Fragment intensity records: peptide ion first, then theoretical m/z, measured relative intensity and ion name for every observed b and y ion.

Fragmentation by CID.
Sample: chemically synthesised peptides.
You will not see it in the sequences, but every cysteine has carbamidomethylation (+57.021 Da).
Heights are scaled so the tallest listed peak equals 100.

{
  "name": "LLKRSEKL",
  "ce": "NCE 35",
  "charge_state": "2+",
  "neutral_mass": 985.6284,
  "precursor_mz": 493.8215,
  "peakList": [[227.1754,3,"b2"],[260.1969,4,"y2"],[316.6899,13,"y5++"],[364.2267,2,"b6++"],[380.7374,11,"y6++"],[389.2395,2,"y3"],[428.2742,100,"b7++"],[437.2794,39,"y7++"],[476.2715,26,"y4"],[511.3715,2,"b4"],[598.4035,3,"b5"],[632.3726,3,"y5"],[727.4461,11,"b6"],[760.4676,10,"y6"],[873.5516,2,"y7"]]
}

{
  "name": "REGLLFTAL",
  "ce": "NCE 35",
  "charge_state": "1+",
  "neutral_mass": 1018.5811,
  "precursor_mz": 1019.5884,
  "peakList": [[286.1510,2,"b2"],[304.1867,1,"y3"],[343.1725,3,"b3"],[451.2551,2,"y4"],[456.2565,9,"b4"],[569.3406,12,"b5"],[716.4090,15,"b6"],[734.4447,13,"y7"],[817.4567,24,"b7"],[863.4873,4,"y8"],[888.4938,100,"b8"]]
}

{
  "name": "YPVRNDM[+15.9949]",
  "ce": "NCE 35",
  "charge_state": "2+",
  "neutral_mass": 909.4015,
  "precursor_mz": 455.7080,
  "peakList": [[166.0532,6,"y1"],[261.1234,11,"b2"],[281.0802,2,"y2"],[325.6500,3,"y5++"],[360.1918,4,"b3"],[373.1850,9,"b6++"],[374.1763,100,"y6++"],[395.1231,2,"y3"],[516.2929,3,"b4"],[551.2242,15,"y4"],[630.3358,3,"b5"],[650.2927,35,"y5"],[745.3628,12,"b6"],[747.3454,20,"y6"]]
}

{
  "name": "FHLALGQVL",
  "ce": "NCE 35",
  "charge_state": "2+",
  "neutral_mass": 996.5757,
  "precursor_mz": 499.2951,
  "peakList": [[231.1703,11,"y2"],[235.1315,10,"b4++"],[285.1346,3,"b2"],[384.2136,4,"b7++"],[398.2187,3,"b3"],[416.2504,16,"y4"],[433.7478,100,"b8++"],[469.2558,5,"b4"],[529.3344,2,"y5"],[582.3398,11,"b5"],[600.3715,1,"y6"],[639.3613,1,"b6"],[713.4556,12,"y7"],[767.4199,23,"b7"],[850.5145,2,"y8"],[866.4883,10,"b8"]]
}

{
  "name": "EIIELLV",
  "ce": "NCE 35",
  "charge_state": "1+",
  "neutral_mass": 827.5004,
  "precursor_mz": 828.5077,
  "peakList": [[356.2180,8,"b3"],[473.2970,4,"y4"],[485.2606,14,"b4"],[586.3810,2,"y5"],[598.3447,46,"b5"],[711.4287,100,"b6"]]
}

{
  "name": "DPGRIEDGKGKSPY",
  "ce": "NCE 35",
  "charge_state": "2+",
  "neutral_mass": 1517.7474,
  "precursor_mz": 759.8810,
  "peakList": [[279.1339,2,"y2"],[366.1660,1,"y3"],[577.3016,1,"b11++"],[620.8177,2,"b12++"],[653.8411,3,"y12++"],[668.3362,4,"b6"],[669.3441,3,"b13++"],[702.3675,100,"y13++"],[736.3988,5,"y7"],[783.3632,3,"b7"]]
}

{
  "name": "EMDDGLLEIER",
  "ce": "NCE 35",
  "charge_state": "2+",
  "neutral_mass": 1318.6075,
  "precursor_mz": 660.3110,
  "peakList": [[261.0904,4,"b2"],[304.1616,27,"y2"],[376.1173,2,"b3"],[415.2425,2,"y7++"],[417.2456,86,"y3"],[472.7560,8,"y8++"],[491.1442,4,"b4"],[530.2695,44,"y9++"],[546.2882,100,"y4"],[548.1657,2,"b5"],[595.7897,3,"y10++"],[772.4564,11,"y6"],[774.3339,12,"b7"],[829.4778,22,"y7"],[903.3764,9,"b8"],[944.5048,10,"y8"],[1016.4605,5,"b9"],[1059.5317,21,"y9"],[1145.5031,4,"b10"]]
}

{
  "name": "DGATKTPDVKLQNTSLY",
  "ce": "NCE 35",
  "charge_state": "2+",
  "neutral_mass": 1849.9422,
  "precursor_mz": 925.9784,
  "peakList": [[295.1652,1,"y2"],[345.1405,9,"b4"],[473.2354,16,"b5"],[483.2449,2,"y4"],[563.8088,1,"b11++"],[574.2831,53,"b6"],[597.2878,3,"y5"],[627.8381,4,"b12++"],[639.3405,6,"y11++"],[671.3359,6,"b7"],[684.8595,6,"b13++"],[689.8643,2,"y12++"],[725.3464,6,"y6"],[735.3834,9,"b14++"],[753.9117,8,"y13++"],[778.8994,11,"b15++"],[786.3629,51,"b8"],[804.4356,15,"y14++"],[835.4414,51,"b16++"],[838.4305,9,"y7"],[839.9542,7,"y15++"],[868.4649,85,"y16++"],[885.4312,43,"b9"],[966.5255,31,"y8"],[1013.5262,16,"b10"],[1065.5939,72,"y9"],[1126.6102,14,"b11"],[1180.6208,8,"y10"],[1254.6688,17,"b12"],[1277.6736,100,"y11"],[1368.7118,5,"b13"],[1378.7213,41,"y12"],[1469.7594,2,"b14"],[1506.8163,3,"y13"]]
}

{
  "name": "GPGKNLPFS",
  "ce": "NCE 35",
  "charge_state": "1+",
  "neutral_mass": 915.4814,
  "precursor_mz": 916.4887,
  "peakList": [[340.1979,8,"b4"],[350.1711,5,"y3"],[454.2408,9,"b5"],[463.2551,6,"y4"],[567.3250,100,"b6"],[577.2980,1,"y5"],[664.3777,7,"b7"],[705.3930,7,"y6"],[762.4145,15,"y7"],[811.4461,60,"b8"],[859.4672,1,"y8"]]
}

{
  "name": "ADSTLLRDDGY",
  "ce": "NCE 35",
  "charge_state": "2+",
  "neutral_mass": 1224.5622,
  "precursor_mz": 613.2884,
  "peakList": [[182.0812,5,"y1"],[187.0713,3,"b2"],[239.1026,12,"y2"],[274.1034,4,"b3"],[313.1324,1,"y5++"],[354.1296,4,"y3"],[369.6745,3,"y6++"],[375.1510,3,"b4"],[426.2165,5,"y7++"],[469.1565,13,"y4"],[476.7404,6,"y8++"],[488.2351,28,"b5"],[494.2407,4,"b9++"],[520.2563,28,"y9++"],[522.7515,17,"b10++"],[577.7698,11,"y10++"],[601.3192,19,"b6"],[625.2576,67,"y5"],[738.3417,100,"y6"],[757.4203,31,"b7"],[851.4258,30,"y7"],[872.4472,9,"b8"],[952.4734,13,"y8"],[987.4742,28,"b9"],[1039.5055,14,"y9"],[1044.4956,24,"b10"]]
}

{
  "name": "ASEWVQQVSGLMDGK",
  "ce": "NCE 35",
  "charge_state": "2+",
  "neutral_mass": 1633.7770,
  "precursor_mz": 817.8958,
  "peakList": [[288.1190,3,"b3"],[319.1612,11,"y3"],[354.1733,1,"y7++"],[403.7075,4,"y8++"],[450.2017,32,"y4"],[467.7368,1,"y9++"],[474.1983,12,"b4"],[531.7661,1,"y10++"],[563.2858,12,"y5"],[573.2667,32,"b5"],[581.3002,2,"y11++"],[620.3073,53,"y6"],[674.3399,17,"y12++"],[701.3253,19,"b6"],[707.3392,100,"y7"],[738.8612,13,"y13++"],[782.3772,9,"y14++"],[806.4077,35,"y8"],[829.3839,8,"b7"],[928.4523,55,"b8"],[934.4662,41,"y9"],[1015.4843,27,"b9"],[1062.5248,78,"y10"],[1072.5059,6,"b10"],[1161.5933,36,"y11"],[1185.5898,36,"b11"],[1316.6304,19,"b12"],[1347.6726,13,"y12"],[1431.6573,13,"b13"],[1488.6787,5,"b14"]]
}

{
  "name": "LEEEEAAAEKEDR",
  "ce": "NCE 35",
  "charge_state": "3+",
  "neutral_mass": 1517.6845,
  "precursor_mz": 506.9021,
  "peakList": [[243.1339,11,"b2"],[290.1459,1,"y2"],[372.1765,1,"b3"],[445.2223,2,"y8++"],[574.2650,6,"y10++"],[630.2617,11,"b5"],[638.7862,100,"y11++"],[703.3075,18,"y12++"]]
}